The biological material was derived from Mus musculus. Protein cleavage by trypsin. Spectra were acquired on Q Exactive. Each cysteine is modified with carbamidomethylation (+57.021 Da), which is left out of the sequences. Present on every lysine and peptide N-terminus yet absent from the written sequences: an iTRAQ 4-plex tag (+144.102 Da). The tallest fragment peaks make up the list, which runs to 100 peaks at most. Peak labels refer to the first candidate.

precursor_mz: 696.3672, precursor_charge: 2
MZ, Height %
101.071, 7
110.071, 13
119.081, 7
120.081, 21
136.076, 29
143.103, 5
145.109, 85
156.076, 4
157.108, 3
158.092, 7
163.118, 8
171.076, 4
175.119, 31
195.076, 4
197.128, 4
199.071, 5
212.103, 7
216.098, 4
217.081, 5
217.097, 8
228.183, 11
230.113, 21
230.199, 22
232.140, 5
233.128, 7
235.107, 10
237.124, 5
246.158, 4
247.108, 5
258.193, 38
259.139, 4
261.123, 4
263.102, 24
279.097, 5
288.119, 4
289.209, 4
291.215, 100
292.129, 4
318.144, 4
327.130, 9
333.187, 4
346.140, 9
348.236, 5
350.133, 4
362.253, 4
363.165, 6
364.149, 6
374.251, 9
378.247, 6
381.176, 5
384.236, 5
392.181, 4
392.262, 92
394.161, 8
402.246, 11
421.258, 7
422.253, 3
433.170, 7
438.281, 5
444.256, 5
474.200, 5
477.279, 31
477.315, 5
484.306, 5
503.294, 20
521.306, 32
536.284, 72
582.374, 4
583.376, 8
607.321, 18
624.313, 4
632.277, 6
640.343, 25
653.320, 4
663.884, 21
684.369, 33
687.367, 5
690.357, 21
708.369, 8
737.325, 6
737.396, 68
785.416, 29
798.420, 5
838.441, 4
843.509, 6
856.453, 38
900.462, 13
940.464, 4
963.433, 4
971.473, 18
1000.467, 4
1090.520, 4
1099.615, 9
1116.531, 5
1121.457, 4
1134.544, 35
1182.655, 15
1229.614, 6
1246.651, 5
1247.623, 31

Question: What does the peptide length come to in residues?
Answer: Its length is 9 residues.

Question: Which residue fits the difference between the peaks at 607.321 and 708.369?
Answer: Peak-to-peak difference 101.048; matches threonine (T), residue mass 101.048.

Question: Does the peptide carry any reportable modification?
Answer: No modification to report.

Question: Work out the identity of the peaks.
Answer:
291.22: y1
392.26: y2
521.31: y3
684.37: y4
785.42: y5
856.45: y6
971.47: y7
1134.54: y8
258.19: b1
421.26: b2
536.28: b3
607.32: b4
708.37: b5
1000.47: b7
374.25: y2-H2O
503.29: y3-H2O
838.44: y6-H2O
1116.53: y8-H2O
690.36: b5-H2O
230.20: a1
687.37: p-H2O^2
279.10: int. YD
288.12: int. DAT
350.13: int. YDA
394.16: int. TYE
136.08: Y immonium
145.11: whole tag

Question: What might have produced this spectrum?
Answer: LYDATYETK, probability 99%

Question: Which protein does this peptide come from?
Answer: Cofilin-1 (Cfl1, P18760), residues 84 to 92; it is shared, with other genes numbering 1.